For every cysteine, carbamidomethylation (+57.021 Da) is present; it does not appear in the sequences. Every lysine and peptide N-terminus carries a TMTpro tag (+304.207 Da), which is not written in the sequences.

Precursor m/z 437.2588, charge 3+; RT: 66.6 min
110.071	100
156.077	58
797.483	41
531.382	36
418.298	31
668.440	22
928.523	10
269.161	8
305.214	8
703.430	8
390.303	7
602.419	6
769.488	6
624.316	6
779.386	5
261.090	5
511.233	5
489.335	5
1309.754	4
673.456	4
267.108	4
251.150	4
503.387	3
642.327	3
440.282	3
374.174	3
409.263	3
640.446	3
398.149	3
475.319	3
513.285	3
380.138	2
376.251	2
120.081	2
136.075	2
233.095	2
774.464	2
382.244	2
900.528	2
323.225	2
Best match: LLHEMLLH, very strong
Modifications: only the fixed ones; Formula: C54[13C]7H101N13[15N]2O14S; Monoisotopic mass: 1308.7549 Da; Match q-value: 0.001; Observed mass: 1308.755 Da; Residues the ladder does not order: none
Annotation: {"110.071": "immonium H", "156.077": "y_1", "797.483": "b_4", "531.382": "b_2", "418.298": "b_1", "668.440": "b_3", "928.523": "b_5", "269.161": "y_2", "305.214": "tag ion", "390.303": "a_1", "769.488": "a_4", "624.316": "y_5-H2O", "779.386": "y_6", "261.090": "EM internal", "511.233": "LHEM internal", "1309.754": "prec", "267.108": "HE internal", "251.150": "y_2-H2O", "503.387": "a_2", "642.327": "y_5", "374.174": "EML internal", "640.446": "a_3", "398.149": "HEM internal", "513.285": "y_4", "380.138": "HEM-H2O internal", "233.095": "EM-CO internal", "382.244": "y_3", "900.528": "a_5"}

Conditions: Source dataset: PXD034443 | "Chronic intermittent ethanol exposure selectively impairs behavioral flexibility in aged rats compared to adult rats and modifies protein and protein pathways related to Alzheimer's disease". The biological material was derived from Rattus norvegicus. Recorded for this sample: material: hippocampus; time: aged (70 weeks old at start); tmt mix: ethanol gavage and water gavage rats; fraction: 11. The proteins were cleaved with trypsin. Instrument: Q Exactive HF.